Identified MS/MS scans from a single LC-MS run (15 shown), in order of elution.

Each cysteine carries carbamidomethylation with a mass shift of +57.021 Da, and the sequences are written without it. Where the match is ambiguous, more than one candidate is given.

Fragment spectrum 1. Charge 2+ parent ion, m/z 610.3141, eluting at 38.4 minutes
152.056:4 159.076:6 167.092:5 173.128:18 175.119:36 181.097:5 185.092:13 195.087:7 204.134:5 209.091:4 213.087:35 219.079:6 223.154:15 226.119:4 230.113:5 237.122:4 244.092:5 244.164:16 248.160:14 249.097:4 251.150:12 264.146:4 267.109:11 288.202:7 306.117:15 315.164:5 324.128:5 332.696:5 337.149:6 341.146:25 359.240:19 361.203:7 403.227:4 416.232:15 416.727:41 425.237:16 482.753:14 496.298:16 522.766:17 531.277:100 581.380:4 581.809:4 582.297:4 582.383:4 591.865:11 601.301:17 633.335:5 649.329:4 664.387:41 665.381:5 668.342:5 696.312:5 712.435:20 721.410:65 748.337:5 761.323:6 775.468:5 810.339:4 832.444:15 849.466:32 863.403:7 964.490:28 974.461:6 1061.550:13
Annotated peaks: 175.119 y1; 288.202 y2; 359.240 y3; 496.298 y4; 664.387 y6; 332.696 y6^2; 721.410 y7; 849.466 y8; 425.237 y8^2; 964.490 y9; 482.753 y9^2; 1061.550 y10; 531.277 y10^2; 159.076 b2; 832.444 y8-17; 416.727 y8-17^2; 522.766 y10-17^2; 601.301 p-18^2; 185.092 int PD-28; 213.087 int PD; 226.119 int GPA; 244.092 int DQ; 341.146 int PDQ
Possible peptides:
  GTPDQGPAHALR 0.99
Chemical formula: C51H82N18O17

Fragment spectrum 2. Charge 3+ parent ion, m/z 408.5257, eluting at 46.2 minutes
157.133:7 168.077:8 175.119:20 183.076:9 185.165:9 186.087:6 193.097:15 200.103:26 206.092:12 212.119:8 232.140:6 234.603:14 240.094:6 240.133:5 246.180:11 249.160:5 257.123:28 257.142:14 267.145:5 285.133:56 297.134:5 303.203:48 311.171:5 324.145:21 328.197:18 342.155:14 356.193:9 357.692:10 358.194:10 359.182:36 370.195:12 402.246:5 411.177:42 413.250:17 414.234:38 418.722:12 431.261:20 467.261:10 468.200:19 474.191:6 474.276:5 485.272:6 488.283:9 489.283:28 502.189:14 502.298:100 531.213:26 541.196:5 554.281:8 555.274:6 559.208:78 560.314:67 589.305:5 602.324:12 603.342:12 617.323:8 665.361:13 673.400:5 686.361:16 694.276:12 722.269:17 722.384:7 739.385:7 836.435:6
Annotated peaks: 246.180 y2; 303.203 y3; 431.261 y4; 502.298 y5; 665.361 y6; 722.384 y7; 285.133 b2; 342.155 b3; 502.189 b4; 559.208 b5; 722.269 b6; 413.250 y4-18; 414.234 y4-17; 485.272 y5-17; 324.145 b3-18; 541.196 b5-18; 257.142 a2; 474.191 a4; 531.213 a5; 694.276 a6; 186.087 int QG; 200.103 int AQ; 257.123 int AQG; 356.193 int AQGV
Possible peptides:
  HFGCGYAQGVK 0.99
Chemical formula: C54H78N16O15S

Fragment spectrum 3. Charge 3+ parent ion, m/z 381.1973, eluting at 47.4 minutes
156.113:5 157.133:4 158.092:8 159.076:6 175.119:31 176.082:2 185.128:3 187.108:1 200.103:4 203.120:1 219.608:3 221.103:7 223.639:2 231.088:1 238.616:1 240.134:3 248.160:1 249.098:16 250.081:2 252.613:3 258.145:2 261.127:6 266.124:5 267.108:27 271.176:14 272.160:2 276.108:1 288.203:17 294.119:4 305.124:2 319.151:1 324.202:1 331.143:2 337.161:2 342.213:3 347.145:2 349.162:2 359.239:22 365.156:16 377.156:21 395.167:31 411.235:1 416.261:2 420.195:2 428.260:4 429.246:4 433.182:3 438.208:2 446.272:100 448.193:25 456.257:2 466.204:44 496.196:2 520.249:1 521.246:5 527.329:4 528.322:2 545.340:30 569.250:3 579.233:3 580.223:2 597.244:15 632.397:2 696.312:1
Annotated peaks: 175.119 y1; 288.203 y2; 359.239 y3; 446.272 y4; 223.639 y4^2; 545.340 y5; 267.108 b2; 395.167 b3; 466.204 b4; 597.244 b5; 696.312 b6; 158.092 y1-17; 271.176 y2-17; 342.213 y3-17; 428.260 y4-18; 429.246 y4-17; 527.329 y5-18; 249.098 b2-18; 377.156 b3-18; 448.193 b4-18; 579.233 b5-18; 580.223 b5-17; 438.208 a4; 569.250 a5; 157.133 int AL-28; 159.076 int SA; 185.128 int AL; 187.108 int VS; 200.103 int QA; 240.134 int VSA-18; 258.145 int VSA; 266.124 int HQ; 272.160 int SAL; 331.143 int QAM; 337.161 int HQA
Possible peptides:
  EHQAMVSALR 0.99
Chemical formula: C47H80N16O15S

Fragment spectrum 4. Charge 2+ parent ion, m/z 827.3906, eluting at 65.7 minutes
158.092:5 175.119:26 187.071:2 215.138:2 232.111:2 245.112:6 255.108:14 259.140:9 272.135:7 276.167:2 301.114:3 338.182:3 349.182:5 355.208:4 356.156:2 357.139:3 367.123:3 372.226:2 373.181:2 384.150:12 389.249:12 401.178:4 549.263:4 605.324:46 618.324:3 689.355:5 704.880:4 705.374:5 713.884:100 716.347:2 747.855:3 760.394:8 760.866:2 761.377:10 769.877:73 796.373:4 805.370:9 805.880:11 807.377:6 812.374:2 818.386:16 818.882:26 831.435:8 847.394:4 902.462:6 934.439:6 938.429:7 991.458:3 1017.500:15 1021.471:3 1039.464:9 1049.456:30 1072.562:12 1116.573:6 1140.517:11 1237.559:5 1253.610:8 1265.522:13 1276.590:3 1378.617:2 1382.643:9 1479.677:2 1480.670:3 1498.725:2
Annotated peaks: 175.119 y1; 276.167 y2; 389.249 y3; 605.324 y5; 807.377 y7; 938.429 y8; 1039.464 y9; 1140.517 y10; 1253.610 y11; 1382.643 y12; 769.877 y13^2; 272.135 b2; 401.178 b3; 716.347 b6; 847.394 b7; 934.439 b8; 1049.456 b9; 1265.522 b11; 1378.617 b12; 1479.677 b13; 158.092 y1-17; 259.140 y2-17; 372.226 y3-17; 1021.471 y9-18; 760.866 y13-18^2; 255.108 b2-17; 384.150 b3-17; 373.181 a3; 818.386 p-18^2; 818.882 p-17^2; 215.138 int LT
Possible peptides:
  DRELTTMSDSELTR 0.99
Chemical formula: C65H112N20O28S
Likely also present: ADSTCVDAAAATAAAER (2+, m/z 825.87): 187.071 b2; 618.324 y6; 689.355 y7; 760.394 y8; 831.435 y9; 902.462 y10; 1017.500 y11; 1276.590 y13

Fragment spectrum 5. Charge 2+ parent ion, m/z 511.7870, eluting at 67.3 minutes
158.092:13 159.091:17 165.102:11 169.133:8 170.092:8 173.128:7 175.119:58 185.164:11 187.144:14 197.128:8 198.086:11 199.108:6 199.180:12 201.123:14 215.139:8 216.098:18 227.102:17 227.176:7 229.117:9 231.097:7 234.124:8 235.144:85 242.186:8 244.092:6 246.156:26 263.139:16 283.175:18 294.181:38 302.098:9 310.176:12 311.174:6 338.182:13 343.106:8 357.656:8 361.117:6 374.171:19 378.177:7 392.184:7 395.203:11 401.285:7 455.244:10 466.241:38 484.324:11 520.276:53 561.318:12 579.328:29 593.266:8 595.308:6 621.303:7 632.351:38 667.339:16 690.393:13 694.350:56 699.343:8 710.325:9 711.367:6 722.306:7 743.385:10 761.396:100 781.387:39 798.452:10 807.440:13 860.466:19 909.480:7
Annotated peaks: 294.181 y2; 520.276 y4; 667.339 y5; 781.387 y6; 909.480 y7; 455.244 y7^2; 242.186 b2
Possible peptides:
  LKNFPEFK 0.98
Chemical formula: C50H75N11O12

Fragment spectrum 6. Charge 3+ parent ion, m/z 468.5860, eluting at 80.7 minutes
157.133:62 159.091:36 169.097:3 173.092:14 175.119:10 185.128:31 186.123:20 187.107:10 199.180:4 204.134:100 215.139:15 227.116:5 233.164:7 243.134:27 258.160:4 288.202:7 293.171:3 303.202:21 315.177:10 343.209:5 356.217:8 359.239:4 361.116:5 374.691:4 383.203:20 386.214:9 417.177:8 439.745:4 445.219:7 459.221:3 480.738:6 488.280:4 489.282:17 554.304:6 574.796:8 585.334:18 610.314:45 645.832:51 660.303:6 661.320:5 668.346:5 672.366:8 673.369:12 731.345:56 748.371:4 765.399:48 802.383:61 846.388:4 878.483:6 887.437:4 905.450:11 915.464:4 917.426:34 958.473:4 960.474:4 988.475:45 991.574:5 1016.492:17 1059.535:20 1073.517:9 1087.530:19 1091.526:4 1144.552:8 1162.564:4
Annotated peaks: 204.134 y2; 303.202 y3; 489.282 y4; 905.450 y8; 574.796 y10^2; 610.314 y11^2; 645.832 y12^2; 185.128 b2; 915.464 b9; 186.123 y2-18; 187.107 y2-17; 887.437 y8-18; 157.133 a2; 315.177 int ASR; 386.214 int AASR; 417.177 int PFGD; 159.091 immonium W
Possible peptides:
  LAASRPFGDWVGK 0.99
Chemical formula: C65H98N18O17
Likely also present: TALELLPNHEIR (3+, m/z 469.26): 173.092 b2; 175.119 y1; 288.202 y2; 554.304 y4; 668.346 y5; 765.399 y6; 878.483 y7

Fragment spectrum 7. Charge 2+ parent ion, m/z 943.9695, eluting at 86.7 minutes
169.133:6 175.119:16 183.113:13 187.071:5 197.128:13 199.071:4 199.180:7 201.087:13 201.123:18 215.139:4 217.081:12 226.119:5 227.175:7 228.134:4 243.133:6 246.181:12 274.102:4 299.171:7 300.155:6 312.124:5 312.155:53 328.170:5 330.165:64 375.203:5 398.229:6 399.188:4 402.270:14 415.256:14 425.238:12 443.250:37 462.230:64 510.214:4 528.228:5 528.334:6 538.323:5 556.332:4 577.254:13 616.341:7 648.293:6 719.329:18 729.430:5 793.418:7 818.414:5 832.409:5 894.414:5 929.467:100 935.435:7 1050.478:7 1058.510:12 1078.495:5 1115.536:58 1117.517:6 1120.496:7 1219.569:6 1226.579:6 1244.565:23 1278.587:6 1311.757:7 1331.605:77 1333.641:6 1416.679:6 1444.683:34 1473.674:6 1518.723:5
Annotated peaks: 375.203 y3; 462.230 y4; 577.254 y5; 648.293 y6; 719.329 y7; 832.409 y8; 929.467 y9; 1058.510 y10; 1115.536 y11; 1244.565 y12; 1331.605 y13; 1444.683 y14; 201.123 b2; 330.165 b3; 443.250 b4; 556.332 b5; 201.087 y2-18; 1226.579 y12-18; 183.113 b2-18; 312.155 b3-18; 425.238 b4-18; 538.323 b5-18; 415.256 a4; 187.071 int EG; 199.071 int SE-18; 199.180 int LL-28; 215.139 int EL-28; 217.081 int SE; 227.175 int LL; 243.133 int EL; 274.102 int SEG
Possible peptides:
  LSELLSEGEPIAADSRAE 0.99
Chemical formula: C79H131N21O32

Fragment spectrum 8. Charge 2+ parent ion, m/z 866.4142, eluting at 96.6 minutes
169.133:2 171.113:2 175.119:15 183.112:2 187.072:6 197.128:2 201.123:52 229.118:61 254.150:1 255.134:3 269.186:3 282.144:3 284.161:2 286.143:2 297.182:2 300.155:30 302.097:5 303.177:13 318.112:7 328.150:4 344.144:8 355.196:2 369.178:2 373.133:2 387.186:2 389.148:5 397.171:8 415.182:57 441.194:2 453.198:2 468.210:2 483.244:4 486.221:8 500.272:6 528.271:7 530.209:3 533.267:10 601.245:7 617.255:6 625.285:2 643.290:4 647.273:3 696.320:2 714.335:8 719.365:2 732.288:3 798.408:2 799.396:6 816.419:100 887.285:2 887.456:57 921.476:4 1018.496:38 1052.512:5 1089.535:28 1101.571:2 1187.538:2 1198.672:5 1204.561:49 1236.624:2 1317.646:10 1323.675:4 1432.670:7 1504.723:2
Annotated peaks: 175.119 y1; 303.177 y3; 533.267 y5; 719.365 y7; 816.419 y8; 887.456 y9; 1018.496 y10; 1089.535 y11; 1204.561 y12; 1317.646 y13; 1432.670 y14; 229.118 b2; 300.155 b3; 415.182 b4; 528.271 b5; 643.290 b6; 714.335 b7; 798.408 y8-18; 799.396 y8-17; 1187.538 y12-17; 282.144 b3-18; 397.171 b4-18; 625.285 b6-18; 696.320 b7-18; 201.123 a2; 387.186 a4; 500.272 a5; 187.072 int AD; 284.161 int PSV; 318.112 int DAM; 344.144 int DID; 355.196 int APSV; 389.148 int DAMA
Possible peptides:
  DLADIDAMAPSVTEGAR 0.99
Chemical formula: C71H118N20O28S

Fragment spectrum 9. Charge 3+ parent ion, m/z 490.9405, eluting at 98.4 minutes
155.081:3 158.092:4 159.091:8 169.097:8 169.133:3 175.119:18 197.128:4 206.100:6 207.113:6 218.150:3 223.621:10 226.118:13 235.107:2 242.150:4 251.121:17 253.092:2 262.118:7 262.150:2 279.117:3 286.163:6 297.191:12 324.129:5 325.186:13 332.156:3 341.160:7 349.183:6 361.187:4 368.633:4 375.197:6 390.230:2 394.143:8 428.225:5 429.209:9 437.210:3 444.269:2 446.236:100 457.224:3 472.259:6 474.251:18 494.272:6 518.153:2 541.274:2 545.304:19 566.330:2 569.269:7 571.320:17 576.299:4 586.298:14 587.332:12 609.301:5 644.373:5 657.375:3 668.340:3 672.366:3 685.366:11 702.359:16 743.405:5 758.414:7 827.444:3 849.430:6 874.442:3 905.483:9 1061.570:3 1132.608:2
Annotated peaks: 175.119 y1; 262.150 y2; 349.183 y3; 446.236 y4; 223.621 y4^2; 545.304 y5; 644.373 y6; 758.414 y7; 905.483 y8; 1061.570 y10; 1132.608 y11; 242.150 b3; 566.330 b7; 827.444 b9; 158.092 y1-17; 332.156 y3-17; 428.225 y4-18; 429.209 y4-17; 169.097 int PA; 169.133 int VP-28; 197.128 int VP; 226.118 int PAG; 262.118 int FN; 325.186 int PAGV; 361.187 int VFN; 586.298 int PAGVFN
Possible peptides:
  AGIPAGVFNVVPSSR 0.99
Chemical formula: C66H107N19O19
Likely also present: AALPGWMATPVAER (3+, m/z 490.59): 375.197 y3; 571.320 y5; 672.366 y6; 743.405 y7; 874.442 y8

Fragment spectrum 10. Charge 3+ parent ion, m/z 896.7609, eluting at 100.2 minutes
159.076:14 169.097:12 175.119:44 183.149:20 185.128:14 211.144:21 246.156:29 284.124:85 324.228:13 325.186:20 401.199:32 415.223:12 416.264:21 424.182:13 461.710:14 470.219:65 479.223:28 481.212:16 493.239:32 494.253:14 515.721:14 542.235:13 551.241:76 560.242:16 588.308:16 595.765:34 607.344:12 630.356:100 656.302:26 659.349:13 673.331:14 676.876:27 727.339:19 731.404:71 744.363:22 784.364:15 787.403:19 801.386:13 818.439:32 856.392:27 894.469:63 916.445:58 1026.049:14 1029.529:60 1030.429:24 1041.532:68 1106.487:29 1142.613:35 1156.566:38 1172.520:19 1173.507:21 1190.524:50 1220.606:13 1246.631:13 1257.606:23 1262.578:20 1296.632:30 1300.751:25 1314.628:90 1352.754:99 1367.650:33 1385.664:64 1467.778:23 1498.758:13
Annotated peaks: 175.119 y1; 630.356 y6; 731.404 y7; 894.469 y8; 1041.532 y9; 1156.566 y10; 1257.606 y11; 1314.628 y12; 1385.664 y13; 1498.758 y14; 325.186 b3; 673.331 b6; 744.363 b7; 801.386 b8; 1190.524 b12; 415.223 y4-17; 1296.632 y12-18; 1367.650 y13-18; 493.239 b5-17; 656.302 b6-17; 727.339 b7-17; 784.364 b8-17; 1030.429 b10-18; 1172.520 b12-18; 1173.507 b12-17; 159.076 int SA; 185.128 int AI
Possible peptides:
  QPVQGYAGCSAAIAGTDFYTPTSGLR 0.99
Chemical formula: C117H178N32O39S

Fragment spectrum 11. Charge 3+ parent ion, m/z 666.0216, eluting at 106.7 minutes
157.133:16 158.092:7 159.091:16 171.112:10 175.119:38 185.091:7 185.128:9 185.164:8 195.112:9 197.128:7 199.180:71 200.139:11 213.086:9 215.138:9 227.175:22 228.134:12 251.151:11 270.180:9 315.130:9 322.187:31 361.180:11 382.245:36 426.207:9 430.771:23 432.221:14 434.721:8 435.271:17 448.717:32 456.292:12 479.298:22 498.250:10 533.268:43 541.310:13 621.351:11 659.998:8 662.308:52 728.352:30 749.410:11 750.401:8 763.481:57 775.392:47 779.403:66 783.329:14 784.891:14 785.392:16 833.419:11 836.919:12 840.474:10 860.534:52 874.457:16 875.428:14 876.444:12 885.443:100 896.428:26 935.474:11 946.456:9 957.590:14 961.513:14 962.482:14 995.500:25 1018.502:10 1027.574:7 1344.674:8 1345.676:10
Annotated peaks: 175.119 y1; 361.180 y3; 432.221 y4; 533.268 y5; 662.308 y6; 775.392 y7; 874.457 y8; 1344.674 y12; 779.403 y14^2; 836.919 y15^2; 885.443 y16^2; 227.175 b2; 158.092 y1-17; 876.444 y16-18^2; 199.180 a2; 185.091 int PD-28; 213.086 int PD; 426.207 int PDGR; 1345.676 y12 isotope
Possible peptides:
  LLPDGRPMELVIETAGER 0.99
Chemical formula: C86H146N24O28S
Likely also present: ALHLWQADTPPPPLPLAR (3+, m/z 665.04): 185.128 b2; 322.187 b3; 435.271 b4; 456.292 y4; 621.351 b5; 749.410 b6; 763.481 y7; 860.534 y8; 935.474 b8; 957.590 y9

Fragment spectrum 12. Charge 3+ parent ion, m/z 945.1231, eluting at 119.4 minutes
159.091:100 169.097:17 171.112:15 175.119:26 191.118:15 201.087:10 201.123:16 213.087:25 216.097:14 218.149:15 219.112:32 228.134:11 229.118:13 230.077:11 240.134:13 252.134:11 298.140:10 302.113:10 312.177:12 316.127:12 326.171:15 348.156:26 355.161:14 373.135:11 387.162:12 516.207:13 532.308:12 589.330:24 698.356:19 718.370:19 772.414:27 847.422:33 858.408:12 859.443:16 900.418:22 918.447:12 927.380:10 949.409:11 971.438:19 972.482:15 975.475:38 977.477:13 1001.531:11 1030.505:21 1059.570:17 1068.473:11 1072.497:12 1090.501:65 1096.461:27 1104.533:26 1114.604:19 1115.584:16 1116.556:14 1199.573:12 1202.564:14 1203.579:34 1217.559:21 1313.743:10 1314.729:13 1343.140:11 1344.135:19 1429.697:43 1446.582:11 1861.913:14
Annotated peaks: 175.119 y1; 772.414 y6; 859.443 y7; 1059.570 y9; 171.112 b2; 1072.497 b10; 159.091 immonium W
Possible peptides:
  LGEMGVDVRDMQTNDLSLSPLWSNR 0.90
Chemical formula: C119H193N35O41S2

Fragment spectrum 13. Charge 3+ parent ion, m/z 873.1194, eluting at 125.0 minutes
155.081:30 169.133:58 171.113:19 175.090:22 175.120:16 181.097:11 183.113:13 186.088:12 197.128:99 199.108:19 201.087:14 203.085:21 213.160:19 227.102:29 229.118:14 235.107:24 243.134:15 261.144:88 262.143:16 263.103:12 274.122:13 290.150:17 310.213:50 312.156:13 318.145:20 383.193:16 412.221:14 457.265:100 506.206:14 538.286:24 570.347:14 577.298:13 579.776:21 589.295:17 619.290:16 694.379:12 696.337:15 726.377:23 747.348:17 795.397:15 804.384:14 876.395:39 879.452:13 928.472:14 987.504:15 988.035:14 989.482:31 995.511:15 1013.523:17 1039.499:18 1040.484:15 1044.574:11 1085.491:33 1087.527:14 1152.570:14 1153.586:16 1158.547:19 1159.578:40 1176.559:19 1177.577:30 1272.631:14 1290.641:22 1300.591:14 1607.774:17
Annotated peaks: 262.143 y2; 538.286 y4; 694.379 y6; 879.452 y8; 1039.499 y9; 1152.570 y10; 203.085 b2; 274.122 b3; 928.472 b9; 175.090 a2
Possible peptides:
  AMAEQLAGRPVDLLICNAGVYLDK 0.90
Chemical formula: C114H189N31O35S2
Likely also present: IAQEANVSTVPGYMGLIEDADEAVK (3+, m/z 874.10): 726.377 b7; 747.348 y7; 876.395 y8; 989.482 y9; 1013.523 b10; 1159.578 y11

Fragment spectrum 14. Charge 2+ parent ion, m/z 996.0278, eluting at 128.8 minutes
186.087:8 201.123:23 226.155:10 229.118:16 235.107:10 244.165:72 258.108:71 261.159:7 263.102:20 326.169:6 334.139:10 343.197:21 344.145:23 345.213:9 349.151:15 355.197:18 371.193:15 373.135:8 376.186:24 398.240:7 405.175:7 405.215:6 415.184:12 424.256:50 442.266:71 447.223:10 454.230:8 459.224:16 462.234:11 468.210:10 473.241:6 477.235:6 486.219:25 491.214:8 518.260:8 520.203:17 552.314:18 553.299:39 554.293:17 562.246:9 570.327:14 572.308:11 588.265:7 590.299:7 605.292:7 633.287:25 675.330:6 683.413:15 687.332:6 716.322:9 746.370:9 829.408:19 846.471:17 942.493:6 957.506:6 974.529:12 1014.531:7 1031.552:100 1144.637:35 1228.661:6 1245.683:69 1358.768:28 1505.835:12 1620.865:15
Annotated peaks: 244.165 y2; 345.213 y3; 442.266 y4; 570.327 y5; 683.413 y6; 846.471 y7; 974.529 y8; 1031.552 y9; 1144.637 y10; 1245.683 y11; 1358.768 y12; 1505.835 y13; 1620.865 y14; 258.108 b3; 371.193 b4; 486.219 b5; 633.287 b6; 746.370 b7; 226.155 y2-18; 424.256 y4-18; 552.314 y5-18; 553.299 y5-17; 957.506 y8-17; 1014.531 y9-17; 1228.661 y11-17; 468.210 b5-18; 829.408 b8-18; 942.493 b9-18; 343.197 a4; 605.292 a6; 186.087 int GQ; 201.123 int DI-28; 229.118 int DI; 235.107 int DF-28; 261.159 int FL; 263.102 int DF; 344.145 int DID; 349.151 int GQY; 376.186 int IDF; 405.215 int QYL; 415.184 int ADID; 462.234 int IGQY; 477.235 int DFLT; 491.214 int DIDF
Possible peptides:
  AADIDFLTIGQYLQPTPK 0.99
Chemical formula: C92H143N21O28

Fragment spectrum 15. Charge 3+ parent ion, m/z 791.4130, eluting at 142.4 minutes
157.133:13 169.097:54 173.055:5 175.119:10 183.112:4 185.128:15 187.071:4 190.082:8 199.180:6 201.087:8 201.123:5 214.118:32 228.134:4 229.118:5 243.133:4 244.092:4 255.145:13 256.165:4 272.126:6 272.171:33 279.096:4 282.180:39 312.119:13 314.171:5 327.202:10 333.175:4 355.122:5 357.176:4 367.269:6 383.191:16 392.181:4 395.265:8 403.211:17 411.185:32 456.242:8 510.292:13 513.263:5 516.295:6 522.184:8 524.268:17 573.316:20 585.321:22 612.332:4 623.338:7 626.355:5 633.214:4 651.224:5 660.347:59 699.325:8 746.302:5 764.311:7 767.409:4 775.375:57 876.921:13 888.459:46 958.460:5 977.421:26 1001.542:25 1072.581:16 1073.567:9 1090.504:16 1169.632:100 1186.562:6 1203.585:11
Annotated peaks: 175.119 y1; 272.171 y2; 403.211 y3; 516.295 y4; 573.316 y5; 660.347 y6; 775.375 y7; 888.459 y8; 1001.542 y9; 1072.581 y10; 1169.632 y11; 585.321 y11^2; 214.118 b2; 327.202 b3; 456.242 b4; 513.263 b5; 699.325 b7; 977.421 b9; 1090.504 b10; 1203.585 b11; 255.145 y2-17; 1186.562 b11-17; 157.133 int AL-28; 169.097 int PA; 185.128 int AL; 187.071 int EG; 201.123 int DL-28; 228.134 int NI; 229.118 int DL; 243.133 int IE; 244.092 int EGG; 279.096 int YD; 282.180 int LPA; 357.176 int NIE; 392.181 int YDL; 395.265 int LLPA; 510.292 int PALLD
Possible peptides:
  VNIEGGEYDLLPALLDSGLMPR 0.99
Chemical formula: C105H170N26O34S

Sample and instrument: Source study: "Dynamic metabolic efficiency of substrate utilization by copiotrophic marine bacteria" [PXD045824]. Species listed for the study: Alteromonas macleodii and Ruegeria pomeroyi DSS-3. Conditions of this sample: strain: DSS-3; material: cells; medium: acetate. The enzyme used for digestion was trypsin. Instrument used: Orbitrap Fusion.